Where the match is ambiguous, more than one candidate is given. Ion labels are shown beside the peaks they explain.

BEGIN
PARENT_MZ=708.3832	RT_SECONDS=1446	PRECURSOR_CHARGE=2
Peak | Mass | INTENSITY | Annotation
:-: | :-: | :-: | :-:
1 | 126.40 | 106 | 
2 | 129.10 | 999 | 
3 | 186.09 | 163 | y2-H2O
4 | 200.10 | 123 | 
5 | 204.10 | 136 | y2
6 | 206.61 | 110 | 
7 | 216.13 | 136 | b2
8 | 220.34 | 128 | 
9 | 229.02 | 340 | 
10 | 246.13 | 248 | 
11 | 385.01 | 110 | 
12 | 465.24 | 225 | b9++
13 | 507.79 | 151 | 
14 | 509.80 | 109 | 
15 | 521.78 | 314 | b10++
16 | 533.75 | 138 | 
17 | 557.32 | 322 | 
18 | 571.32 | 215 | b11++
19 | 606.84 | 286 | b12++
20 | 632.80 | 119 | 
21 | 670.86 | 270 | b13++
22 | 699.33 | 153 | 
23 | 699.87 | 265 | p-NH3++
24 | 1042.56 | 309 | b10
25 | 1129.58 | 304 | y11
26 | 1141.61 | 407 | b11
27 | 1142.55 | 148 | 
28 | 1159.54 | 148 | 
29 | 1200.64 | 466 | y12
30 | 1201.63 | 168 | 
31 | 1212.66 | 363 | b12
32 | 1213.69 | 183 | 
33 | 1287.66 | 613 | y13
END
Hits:
- KSASAAQRELVAQG: 99%
Mods: none | Elemental formula: C58H102N20O21 | Theoretical neutral mass: 1414.7528 Da | Precursor error: -0.7 ppm | Explained intensity: 54% | Source protein: Talin-2 (TLN2, Q9Y4G6) | Taxon: Homo sapiens

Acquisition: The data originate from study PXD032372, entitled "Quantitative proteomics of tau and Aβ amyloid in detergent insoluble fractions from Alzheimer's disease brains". Sampled organism(s): Homo sapiens. Recorded for this sample: material: frontal cortex; clinical group: Alzheimer's disease. The protease here was Lys-N. Fragmentation was carried out by HCD, with Orbitrap Eclipse as the instrument.